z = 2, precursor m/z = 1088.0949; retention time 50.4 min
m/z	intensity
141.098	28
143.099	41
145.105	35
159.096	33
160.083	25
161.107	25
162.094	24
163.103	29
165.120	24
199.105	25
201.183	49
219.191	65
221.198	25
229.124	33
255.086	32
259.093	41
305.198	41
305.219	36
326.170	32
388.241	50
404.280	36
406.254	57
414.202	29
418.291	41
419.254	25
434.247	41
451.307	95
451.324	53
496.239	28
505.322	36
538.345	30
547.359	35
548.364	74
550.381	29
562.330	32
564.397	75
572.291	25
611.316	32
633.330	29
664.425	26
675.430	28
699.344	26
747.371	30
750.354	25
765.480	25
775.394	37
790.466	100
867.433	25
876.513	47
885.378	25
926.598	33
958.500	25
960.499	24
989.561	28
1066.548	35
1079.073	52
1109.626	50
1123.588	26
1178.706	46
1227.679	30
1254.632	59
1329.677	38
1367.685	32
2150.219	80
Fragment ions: 451.324 (y1), 564.397 (y2), 1109.626 (y7), 406.254 (b1), 505.322 (b2), 675.430 (b4), 790.466 (b5), 1123.588 (b8), 1254.632 (b9), 611.316 (y8-NH3++), 1079.073 (precursor-H2O++)
Leading candidate: [+304.2054]-TVGLDFEGMIEDIK[+304.2054] (99%)
Modifications: an iTRAQ 8-plex tag on the N-terminus and an iTRAQ 8-plex tag on K14
Formula: C83[13C]14H159N21[15N]2O30S
Theoretical neutral mass: 2174.1754 Da
Error: -0.1 ppm
Explained intensity: 23%
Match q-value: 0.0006
Observed mass: 2174.175 Da
Order not fixed by the main ion series: G3-L4, F6-E7, I10-D12

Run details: The sample comes from Arachis hypogaea. The digestion used trypsin. Recorded on TripleTOF 5600.